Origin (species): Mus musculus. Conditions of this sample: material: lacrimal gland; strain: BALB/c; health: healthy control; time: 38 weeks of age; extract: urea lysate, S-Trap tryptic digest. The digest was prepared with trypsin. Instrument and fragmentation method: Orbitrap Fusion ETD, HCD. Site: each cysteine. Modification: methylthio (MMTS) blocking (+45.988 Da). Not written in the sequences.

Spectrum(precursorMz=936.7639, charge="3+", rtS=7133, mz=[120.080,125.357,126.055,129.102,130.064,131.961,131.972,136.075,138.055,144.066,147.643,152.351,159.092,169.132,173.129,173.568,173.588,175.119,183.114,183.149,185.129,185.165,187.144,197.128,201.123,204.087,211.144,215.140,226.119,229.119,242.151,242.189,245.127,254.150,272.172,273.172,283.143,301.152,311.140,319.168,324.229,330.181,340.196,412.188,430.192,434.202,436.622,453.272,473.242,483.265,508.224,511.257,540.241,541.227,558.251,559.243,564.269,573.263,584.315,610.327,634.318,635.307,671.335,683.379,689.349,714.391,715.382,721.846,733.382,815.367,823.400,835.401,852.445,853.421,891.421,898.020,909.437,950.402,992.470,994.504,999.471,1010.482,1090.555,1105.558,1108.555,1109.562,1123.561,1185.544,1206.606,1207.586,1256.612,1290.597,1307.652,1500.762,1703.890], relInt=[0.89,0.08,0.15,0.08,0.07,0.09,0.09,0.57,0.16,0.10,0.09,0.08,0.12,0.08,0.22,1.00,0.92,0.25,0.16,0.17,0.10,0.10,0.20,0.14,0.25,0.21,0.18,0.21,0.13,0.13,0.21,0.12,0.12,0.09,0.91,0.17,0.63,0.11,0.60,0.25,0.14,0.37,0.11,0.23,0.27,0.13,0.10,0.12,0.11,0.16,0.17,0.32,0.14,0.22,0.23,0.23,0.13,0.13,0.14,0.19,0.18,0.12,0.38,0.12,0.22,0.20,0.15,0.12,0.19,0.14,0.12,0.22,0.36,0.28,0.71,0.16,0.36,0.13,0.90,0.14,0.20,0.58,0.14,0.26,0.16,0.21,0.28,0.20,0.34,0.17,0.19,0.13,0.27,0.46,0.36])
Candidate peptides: no confident match
Observed mass: 2807.270 Da